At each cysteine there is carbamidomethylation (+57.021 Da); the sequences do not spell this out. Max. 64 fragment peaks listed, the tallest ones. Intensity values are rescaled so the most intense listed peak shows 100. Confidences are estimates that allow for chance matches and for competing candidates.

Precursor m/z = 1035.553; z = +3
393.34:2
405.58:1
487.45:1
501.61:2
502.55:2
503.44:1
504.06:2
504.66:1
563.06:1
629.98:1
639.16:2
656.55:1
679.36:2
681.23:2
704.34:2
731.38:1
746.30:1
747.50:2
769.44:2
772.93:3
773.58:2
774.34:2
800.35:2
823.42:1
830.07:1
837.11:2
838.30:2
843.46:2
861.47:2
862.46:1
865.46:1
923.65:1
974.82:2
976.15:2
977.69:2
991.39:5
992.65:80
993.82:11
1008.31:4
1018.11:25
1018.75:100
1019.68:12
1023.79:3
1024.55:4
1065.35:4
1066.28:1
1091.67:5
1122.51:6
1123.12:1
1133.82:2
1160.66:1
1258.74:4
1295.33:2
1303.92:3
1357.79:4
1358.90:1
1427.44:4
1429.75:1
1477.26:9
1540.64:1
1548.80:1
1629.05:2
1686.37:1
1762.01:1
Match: NIILEEGK(+6.02)EILVGDVGQTVDDPYTTFVK(+6.02)
Est. probability: 0.90
PTMs: a heavy SILAC label on K8 and a heavy SILAC label on K28
Calculated mass: 3103.6368 Da
Cleavages seen: 6 of 27
Species: Mus musculus
Observed mass: 3103.637 Da
Order not shown by the fragments: N1-L11, G13-V19, P22-F26, V27-K28
Matched peaks:
b21++	1122.51
y9+	1091.67
b12+	1357.79
b26++	1427.44
b20++	1065.35
b11+	1258.74
y6-NH3+	747.50
y7+	861.47
y15-H2O++	837.11
b12+ iso1	1358.90
y7+ iso1	862.46

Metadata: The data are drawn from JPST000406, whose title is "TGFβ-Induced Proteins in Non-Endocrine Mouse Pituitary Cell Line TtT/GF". Material from Mus musculus was analysed. Experimental condition: strain: TtT/GF; material: cultured cells; silac mix: vehicle (light) and TGFβ (heavy); fraction: fraction 2. Proteins were cut into peptides with trypsin. MS instrument: LTQ Orbitrap. Fragment m/z values are accurate only to about 0.5.